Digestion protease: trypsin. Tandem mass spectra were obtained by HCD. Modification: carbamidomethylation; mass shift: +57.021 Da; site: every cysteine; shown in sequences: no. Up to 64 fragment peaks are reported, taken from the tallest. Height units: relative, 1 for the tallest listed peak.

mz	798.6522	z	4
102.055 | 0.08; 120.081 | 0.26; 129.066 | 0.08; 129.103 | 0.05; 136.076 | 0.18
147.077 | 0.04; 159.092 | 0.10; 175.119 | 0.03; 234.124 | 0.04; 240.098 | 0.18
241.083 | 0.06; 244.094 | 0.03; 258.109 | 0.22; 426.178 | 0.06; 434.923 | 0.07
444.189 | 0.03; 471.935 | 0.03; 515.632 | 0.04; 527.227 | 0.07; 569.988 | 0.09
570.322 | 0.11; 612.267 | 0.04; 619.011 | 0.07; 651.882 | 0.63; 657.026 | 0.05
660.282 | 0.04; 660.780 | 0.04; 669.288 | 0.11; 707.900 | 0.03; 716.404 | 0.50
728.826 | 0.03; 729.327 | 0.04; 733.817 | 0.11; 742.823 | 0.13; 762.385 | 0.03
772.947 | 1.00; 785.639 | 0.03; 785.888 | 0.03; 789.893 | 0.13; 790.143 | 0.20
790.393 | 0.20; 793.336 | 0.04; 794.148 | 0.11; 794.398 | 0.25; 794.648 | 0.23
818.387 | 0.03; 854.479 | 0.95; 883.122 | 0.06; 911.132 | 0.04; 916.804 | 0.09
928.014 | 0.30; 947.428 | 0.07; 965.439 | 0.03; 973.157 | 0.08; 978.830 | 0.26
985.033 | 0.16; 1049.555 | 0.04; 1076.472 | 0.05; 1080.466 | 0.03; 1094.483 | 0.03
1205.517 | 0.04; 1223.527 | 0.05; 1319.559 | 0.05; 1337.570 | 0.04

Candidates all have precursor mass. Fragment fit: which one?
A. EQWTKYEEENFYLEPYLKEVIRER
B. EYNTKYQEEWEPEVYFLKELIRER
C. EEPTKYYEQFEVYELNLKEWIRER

A; EQWTKYEEENFYLEPYLKEVIRER. b and y ion matches: 25 for A, 1 for B and 1 for C.

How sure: almost certain, 99%
Assignments:
772.947	y12++
854.479	y13++
651.882	y10++
716.404	y11++
928.014	y14++
120.081	imm F
978.830	y22+++
794.398	parent-NH3++++
794.648	parent-NH3++++ iso1
258.109	b2
136.076	imm Y
240.098	b2-H2O
985.033	y15++
742.823	b11++
669.288	b10++
733.817	b11-H2O++
570.322	y13+++ iso1
794.148	parent-H2O++++
159.092	imm W
569.988	y13+++
916.804	y21+++
102.055	a1
619.011	y14+++
947.428	b7-H2O
527.227	b4-H2O
434.923	y10+++
883.122	y20+++
426.178	b3-H2O
241.083	b2-NH3
1076.472	b8-H2O
1319.559	b10-H2O
1223.527	b9
657.026	y15+++
1337.570	b10
612.267	b9++
660.780	b10-NH3++
1205.517	b9-H2O
1049.555	y16++
660.282	b10-H2O++
515.632	y12+++
1094.483	b8
175.119	y1
818.387	b6-H2O
444.189	b3
965.439	b7
244.094	internal-EN